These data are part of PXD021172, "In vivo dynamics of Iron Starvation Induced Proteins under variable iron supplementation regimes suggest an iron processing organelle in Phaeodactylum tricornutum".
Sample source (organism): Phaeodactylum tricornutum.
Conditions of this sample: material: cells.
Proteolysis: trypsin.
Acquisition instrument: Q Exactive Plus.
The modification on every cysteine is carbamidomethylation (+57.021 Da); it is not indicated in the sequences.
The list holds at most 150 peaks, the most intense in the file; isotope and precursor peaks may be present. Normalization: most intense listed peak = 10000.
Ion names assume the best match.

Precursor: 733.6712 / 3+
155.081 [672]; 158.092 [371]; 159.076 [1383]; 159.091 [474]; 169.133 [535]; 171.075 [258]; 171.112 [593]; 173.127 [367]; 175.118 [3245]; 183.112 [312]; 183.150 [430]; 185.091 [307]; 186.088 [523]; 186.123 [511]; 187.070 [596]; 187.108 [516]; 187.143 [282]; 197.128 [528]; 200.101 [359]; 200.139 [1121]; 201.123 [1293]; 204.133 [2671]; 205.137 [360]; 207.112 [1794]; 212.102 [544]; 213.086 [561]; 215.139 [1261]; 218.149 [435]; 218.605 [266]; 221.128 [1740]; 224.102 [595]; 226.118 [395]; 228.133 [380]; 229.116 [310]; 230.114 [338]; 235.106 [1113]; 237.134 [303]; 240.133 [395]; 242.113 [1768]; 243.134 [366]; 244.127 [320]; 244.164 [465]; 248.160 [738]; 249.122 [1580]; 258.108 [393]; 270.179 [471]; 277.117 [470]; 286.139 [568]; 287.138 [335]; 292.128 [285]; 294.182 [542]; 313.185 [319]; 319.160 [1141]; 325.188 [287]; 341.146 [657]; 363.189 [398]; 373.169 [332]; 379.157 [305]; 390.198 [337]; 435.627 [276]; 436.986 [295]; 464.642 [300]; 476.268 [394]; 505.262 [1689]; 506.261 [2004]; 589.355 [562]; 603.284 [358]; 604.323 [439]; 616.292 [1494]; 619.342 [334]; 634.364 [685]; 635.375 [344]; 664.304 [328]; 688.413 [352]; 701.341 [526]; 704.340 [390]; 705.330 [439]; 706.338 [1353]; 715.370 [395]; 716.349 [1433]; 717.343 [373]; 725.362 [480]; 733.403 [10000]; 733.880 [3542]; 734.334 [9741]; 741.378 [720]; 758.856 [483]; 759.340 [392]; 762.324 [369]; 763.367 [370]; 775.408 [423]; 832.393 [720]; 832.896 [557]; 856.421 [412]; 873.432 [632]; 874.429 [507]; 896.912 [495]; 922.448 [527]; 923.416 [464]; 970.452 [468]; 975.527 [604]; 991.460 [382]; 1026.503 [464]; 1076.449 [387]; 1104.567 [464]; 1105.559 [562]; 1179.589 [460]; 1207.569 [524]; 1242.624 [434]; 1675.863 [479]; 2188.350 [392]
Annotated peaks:
| m/z | ion |
|---|---|
| 204.133 | y2 +GK |
| 319.160 | y3 +D |
| 505.262 | y5 +SV |
| 604.323 | y6 +V |
| 741.378 | y7 +H |
| 1026.503 | y10 +EGV |
| 701.341 | y13^2 +CSK |
| 758.856 | y14^2 +D |
| 832.393 | y15^2 +F |
| 896.912 | y16^2 +E |
| 970.452 | y17^2 +F |
| 159.076 | b2 +GT |
| 186.123 | y2-18 |
| 187.108 | y2-17 |
| 244.127 | y5-18^2 |
| 242.113 | b3-18 |
| 286.139 | internal EGV |
| 205.137 | y2 13C |
| 832.896 | y15^2 13C |
Hits:
  GTTFEFDCSKEGVHVSVDGK - confident
Mods: only the fixed ones
Bonds covered: 12 of 19
Protein match: Chalcone isomerase domain-containing protein (PTTT1_LOCUS25054, A0A8J9TMZ6)
Position in protein: 148-167
Precursor neutral mass: 2197.992 Da